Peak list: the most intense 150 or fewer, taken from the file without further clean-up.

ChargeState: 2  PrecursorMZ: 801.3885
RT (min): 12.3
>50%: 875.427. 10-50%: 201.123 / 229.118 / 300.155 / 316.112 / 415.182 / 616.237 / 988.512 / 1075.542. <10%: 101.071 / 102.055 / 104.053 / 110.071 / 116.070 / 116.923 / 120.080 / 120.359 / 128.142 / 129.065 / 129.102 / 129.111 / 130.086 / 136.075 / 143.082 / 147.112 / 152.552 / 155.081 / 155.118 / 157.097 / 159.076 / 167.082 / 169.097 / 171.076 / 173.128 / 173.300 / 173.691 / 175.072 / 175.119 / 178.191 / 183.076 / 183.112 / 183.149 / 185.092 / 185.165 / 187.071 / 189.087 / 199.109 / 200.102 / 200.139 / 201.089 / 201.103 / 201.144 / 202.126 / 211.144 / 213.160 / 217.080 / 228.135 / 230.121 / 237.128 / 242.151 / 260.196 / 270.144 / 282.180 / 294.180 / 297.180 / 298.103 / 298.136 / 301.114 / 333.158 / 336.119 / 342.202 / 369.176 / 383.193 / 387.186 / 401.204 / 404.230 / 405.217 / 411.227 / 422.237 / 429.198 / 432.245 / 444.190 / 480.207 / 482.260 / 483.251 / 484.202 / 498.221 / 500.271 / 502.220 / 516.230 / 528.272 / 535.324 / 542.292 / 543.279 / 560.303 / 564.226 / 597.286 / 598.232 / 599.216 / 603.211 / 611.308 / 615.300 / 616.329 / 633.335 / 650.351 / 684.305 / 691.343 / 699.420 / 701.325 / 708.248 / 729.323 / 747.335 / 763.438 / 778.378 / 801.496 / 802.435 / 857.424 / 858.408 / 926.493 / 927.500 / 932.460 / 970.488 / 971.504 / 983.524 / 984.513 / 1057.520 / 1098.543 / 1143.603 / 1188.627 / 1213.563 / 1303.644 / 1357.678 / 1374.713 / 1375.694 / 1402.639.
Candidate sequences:
1) LSSTDDGYIDLQFK - very strong
Mods: none
Formula: C71H108N16O26
Monoisotopic mass: 1600.7621 Da
Mass error: +0.2 ppm
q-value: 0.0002
Measured neutral mass: 1600.762 Da
Order not shown by the fragments: L1-S2, S3-T4
Labelled peaks:
201.123 → b2
763.438 → y6
650.351 → y5
535.324 → y4
294.180 → y2
173.128 → a2
147.112 → y1
129.102 → y1-H2O
1213.563 → y10
1098.543 → y9
183.112 → b2-H2O
483.251 → y8-H2O^2+
422.237 → y3
701.325 → y12^2+
120.080 → immonium F
136.075 → immonium Y
983.524 → y8
404.230 → y3-H2O
270.144 → b3-H2O
405.217 → y3-NH3
130.086 → y1-NH3
633.335 → y5-NH3
926.493 → y7
202.126 → b2 M+1
101.071 → immonium Q

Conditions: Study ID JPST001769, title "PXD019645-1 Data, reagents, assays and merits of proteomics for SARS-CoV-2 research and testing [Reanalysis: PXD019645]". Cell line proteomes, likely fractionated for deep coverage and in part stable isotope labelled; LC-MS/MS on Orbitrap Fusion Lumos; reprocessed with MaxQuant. The protein sample was treated with trypsin for digestion. MS used: Orbitrap Fusion Lumos.